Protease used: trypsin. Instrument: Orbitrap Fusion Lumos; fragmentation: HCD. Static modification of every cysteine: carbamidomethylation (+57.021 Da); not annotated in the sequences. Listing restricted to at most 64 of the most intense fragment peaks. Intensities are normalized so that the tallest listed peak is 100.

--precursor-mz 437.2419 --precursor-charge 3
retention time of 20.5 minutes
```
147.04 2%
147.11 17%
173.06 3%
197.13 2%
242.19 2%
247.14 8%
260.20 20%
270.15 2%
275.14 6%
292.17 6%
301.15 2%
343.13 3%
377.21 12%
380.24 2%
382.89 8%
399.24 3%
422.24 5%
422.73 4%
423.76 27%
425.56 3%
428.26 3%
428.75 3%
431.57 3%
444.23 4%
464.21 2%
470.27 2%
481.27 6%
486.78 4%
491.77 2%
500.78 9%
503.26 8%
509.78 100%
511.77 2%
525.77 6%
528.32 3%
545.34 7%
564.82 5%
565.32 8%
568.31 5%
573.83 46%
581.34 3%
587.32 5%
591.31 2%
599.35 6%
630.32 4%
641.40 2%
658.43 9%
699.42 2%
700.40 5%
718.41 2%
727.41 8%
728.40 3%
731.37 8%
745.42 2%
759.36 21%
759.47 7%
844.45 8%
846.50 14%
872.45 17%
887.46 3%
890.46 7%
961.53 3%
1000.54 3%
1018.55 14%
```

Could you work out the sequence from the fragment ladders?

The 3+ precursor at m/z 437.2419 corresponds to a neutral mass of 1308.704 Da.

From a start of water plus a proton (19.018), the y ions read from the C-terminal end:
y1 147.11: +128.09 = K
y2 260.20: +113.09 = L/I
y4 545.34: +285.14 = maybe E + R, or V + W; order not shown
y5 658.43: +113.09 = L/I
y6 759.47: +101.04 = T
y7 846.50: +87.03 = S
y8 961.53: +115.03 = D
y9 1018.55: +57.02 = G
MH+ minus the last y ion: 291.16 = maybe K + Y; order not shown

The b ladder begins at 1.007 (a proton) and is read from the N-terminus:
b2 292.17: +291.16 = maybe K + Y; order not shown
b4 464.21: +172.04 = maybe D + G; order not shown

Partial sequence: [291.16]GDSTL[285.14]LK. L stands for leucine or isoleucine, which have the same mass.

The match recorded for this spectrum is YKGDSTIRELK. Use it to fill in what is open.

YK accounts for the 291.16 gap (calc. 291.158).
RE accounts for the 285.14 gap (calc. 285.144).
Total: 1308.704 Da calculated, 1308.704 Da from the precursor.

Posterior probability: 99%
Annotated peaks: 147.11 (y1); 260.20 (y2); 545.34 (y4); 658.43 (y5); 759.47 (y6); 380.24 (y6^2+); 846.50 (y7); 423.76 (y7^2+); 961.53 (y8); 481.27 (y8^2+); 1018.55 (y9); 509.78 (y9^2+); 573.83 (y10^2+); 382.89 (y10^3+); 292.17 (b2); 464.21 (b4); 525.77 (b9^2+); 242.19 (y2-H2O); 528.32 (y4-NH3); 641.40 (y5-NH3); 1000.54 (y9-H2O); 500.78 (y9-H2O^2+); 564.82 (y10-H2O^2+); 565.32 (y10-NH3^2+); 275.14 (b2-NH3); 431.57 (precursor-NH3^3+); 173.06 (int(GD)); 301.15 (int(KGD)); 399.24 (int(IRE))